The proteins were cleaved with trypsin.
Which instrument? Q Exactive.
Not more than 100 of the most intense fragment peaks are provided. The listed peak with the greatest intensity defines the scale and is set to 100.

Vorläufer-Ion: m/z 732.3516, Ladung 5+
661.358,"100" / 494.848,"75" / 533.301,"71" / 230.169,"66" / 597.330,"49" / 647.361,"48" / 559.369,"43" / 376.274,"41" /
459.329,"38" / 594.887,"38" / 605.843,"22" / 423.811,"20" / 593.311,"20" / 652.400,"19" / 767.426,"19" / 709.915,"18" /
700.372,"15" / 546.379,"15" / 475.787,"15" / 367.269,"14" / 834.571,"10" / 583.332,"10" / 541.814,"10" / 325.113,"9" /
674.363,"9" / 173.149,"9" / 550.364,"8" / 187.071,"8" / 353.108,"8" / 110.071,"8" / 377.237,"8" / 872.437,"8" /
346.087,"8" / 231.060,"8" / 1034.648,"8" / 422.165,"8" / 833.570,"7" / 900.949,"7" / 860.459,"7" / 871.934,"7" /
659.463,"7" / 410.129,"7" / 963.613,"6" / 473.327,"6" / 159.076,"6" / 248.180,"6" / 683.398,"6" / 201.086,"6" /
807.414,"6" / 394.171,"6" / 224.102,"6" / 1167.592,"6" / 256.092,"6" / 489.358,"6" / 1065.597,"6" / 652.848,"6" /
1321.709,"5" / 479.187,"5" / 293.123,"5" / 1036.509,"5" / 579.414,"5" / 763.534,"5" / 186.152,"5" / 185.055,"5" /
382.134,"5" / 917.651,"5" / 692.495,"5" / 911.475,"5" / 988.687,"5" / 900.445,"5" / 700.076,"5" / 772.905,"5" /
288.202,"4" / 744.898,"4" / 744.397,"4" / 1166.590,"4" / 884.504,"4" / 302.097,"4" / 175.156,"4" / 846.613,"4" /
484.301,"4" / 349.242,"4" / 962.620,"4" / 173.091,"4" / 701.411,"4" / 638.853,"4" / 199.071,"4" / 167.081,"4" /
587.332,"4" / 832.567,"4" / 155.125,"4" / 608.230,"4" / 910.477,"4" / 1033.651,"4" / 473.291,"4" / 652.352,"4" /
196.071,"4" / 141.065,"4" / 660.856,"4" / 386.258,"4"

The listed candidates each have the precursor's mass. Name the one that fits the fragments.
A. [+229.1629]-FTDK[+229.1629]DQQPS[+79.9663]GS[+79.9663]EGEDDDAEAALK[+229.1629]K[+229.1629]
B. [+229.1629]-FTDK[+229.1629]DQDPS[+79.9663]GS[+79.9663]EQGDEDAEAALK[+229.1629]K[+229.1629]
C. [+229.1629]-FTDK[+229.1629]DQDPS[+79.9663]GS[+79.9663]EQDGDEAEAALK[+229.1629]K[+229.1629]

Best fit: A
Matches (b and y ions) = 22 for A, 17 for B and 16 for C.

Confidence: high
Peak annotations:
159.076: int EG-CO
173.091: int AE-CO
187.071: int EG
201.086: int AE
230.169: tag ion
231.060: int DD
302.097: int GED
346.087: int DDD
349.242: a1
367.269: y2++
376.274: y1
377.237: b1
423.811: y3++
459.329: y4++
473.291: int DK[+229.1629]
475.787: b4++
494.848: y5++
533.301: b5++
550.364: y6-H2O++
559.369: y6++
593.311: b3
594.887: y7++
597.330: b6++
652.352: b7-H2O++
652.400: y8++
652.848: b7-NH3++
661.358: b7++
709.915: y9++
744.397: b9-H3PO4++
744.898: b9-H3PO4++ 13C
767.426: y10++
772.905: b10-H3PO4++
846.613: y3
860.459: y12++
917.651: y4
988.687: y5
1065.597: b5
1321.709: b7